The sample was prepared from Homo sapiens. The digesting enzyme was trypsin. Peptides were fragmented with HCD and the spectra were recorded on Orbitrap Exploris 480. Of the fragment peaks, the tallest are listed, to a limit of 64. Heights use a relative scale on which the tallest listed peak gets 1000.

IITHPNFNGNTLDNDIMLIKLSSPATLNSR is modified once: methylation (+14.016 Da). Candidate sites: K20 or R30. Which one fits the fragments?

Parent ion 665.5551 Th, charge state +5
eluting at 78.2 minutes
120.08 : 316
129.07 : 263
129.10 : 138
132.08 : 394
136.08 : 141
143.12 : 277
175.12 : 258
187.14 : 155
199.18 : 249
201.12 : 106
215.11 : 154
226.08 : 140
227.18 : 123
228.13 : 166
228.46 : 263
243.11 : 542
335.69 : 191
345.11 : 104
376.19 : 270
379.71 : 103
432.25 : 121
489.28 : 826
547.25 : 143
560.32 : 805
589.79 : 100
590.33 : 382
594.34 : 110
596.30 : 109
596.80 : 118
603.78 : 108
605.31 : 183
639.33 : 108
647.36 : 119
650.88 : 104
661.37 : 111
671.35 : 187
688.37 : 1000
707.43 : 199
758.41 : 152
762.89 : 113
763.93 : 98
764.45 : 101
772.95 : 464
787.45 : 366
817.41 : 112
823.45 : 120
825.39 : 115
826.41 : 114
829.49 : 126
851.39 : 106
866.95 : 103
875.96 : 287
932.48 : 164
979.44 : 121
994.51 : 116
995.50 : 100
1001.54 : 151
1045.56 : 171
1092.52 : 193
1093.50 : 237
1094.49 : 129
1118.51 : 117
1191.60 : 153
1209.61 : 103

y3 at 376.19, y4 at 489.28 and y5 at 590.33: consistent with K20, not with R30. The modified site is K20, giving IITHPNFNGNTLDNDIMLIK[Methyl]LSSPATLNSR.

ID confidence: strong
Labelled peaks: 120.08 immonium F; 175.12 y1; 199.18 a2; 201.12 LS internal; 227.18 b2; 228.13 LN internal; 345.11 DND internal; 376.19 y3; 379.71 y7²⁺; 489.28 y4; 590.33 y5; 594.34 y11²⁺; 596.30 b11-H2O²⁺; 596.80 b11-NH3²⁺; 605.31 b11²⁺; 650.88 y12²⁺; 661.37 y6; 707.43 y13²⁺; 758.41 y7; 763.93 y14-H2O²⁺; 772.95 y14²⁺; 823.45 b7; 825.39 b15-NH3²⁺; 829.49 y15²⁺; 932.48 y9; 994.51 b9; 1001.54 y18²⁺; 1045.56 y10; 1191.60 b11-H2O; 1209.61 b11